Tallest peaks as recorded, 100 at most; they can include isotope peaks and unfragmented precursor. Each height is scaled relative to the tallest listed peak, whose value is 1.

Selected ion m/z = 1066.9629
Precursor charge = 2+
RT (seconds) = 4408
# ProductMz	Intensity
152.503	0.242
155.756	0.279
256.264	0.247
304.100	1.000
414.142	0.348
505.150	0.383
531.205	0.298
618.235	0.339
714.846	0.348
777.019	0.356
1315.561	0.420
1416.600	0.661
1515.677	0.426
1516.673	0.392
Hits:
  SPC[Carbamidomethyl]C[Carbamidomethyl]IVTSTYGWTANMER	uncertain
Observed mass: 2131.911 Da
Assigned peaks: b4 (505.150), internal PC[Carbamidomethyl]C[Carbamidomethyl]I (531.205), b5 (618.235), y11 (1315.561), y12 (1416.600), y13 (1515.677), y13 iso1 (1516.673)

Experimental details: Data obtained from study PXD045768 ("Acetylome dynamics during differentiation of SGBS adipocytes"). Organism of origin: Homo sapiens. Experimental condition: strain: SGBS; material: differentiating adipocytes (cells); treatment: adipogenic differentiation; extract: acetyl-lysine immunoaffinity enriched peptides. The protein sample was treated with trypsin for digestion. The measurements were made on Q Exactive HF.